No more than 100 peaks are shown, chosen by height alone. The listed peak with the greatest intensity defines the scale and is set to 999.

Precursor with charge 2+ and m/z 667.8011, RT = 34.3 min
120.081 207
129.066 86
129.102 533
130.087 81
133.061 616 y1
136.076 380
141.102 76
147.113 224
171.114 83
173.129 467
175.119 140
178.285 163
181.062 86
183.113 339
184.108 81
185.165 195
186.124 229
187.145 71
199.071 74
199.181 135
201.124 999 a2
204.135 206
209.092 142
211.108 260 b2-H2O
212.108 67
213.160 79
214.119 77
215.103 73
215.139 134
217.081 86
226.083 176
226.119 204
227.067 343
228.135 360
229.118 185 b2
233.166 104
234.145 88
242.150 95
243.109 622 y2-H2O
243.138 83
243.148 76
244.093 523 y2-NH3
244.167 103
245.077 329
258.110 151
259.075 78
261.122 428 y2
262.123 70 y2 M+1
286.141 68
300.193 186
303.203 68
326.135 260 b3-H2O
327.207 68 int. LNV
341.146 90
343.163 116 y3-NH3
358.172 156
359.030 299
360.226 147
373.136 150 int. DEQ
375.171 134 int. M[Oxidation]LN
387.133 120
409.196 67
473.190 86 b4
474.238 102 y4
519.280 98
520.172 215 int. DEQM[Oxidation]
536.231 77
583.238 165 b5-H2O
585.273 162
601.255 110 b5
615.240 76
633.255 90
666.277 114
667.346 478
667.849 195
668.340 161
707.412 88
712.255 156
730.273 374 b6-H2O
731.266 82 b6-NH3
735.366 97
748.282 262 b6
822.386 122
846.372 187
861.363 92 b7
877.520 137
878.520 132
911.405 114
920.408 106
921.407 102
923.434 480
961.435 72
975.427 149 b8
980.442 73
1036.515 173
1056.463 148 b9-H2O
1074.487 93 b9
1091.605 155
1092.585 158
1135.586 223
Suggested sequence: EVDEQM[Oxidation]LNVQN
Probability: 0.75
Also possible: EVDEQM[Oxidation]INVQN (0.20)
Neutral mass: 1333.588 Da

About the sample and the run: Sample details: organism: Pseudodiploria strigosa; material: coral nubbin (tissue with skeleton). Proteolysis was carried out with trypsin. Spectra from Orbitrap Fusion Lumos.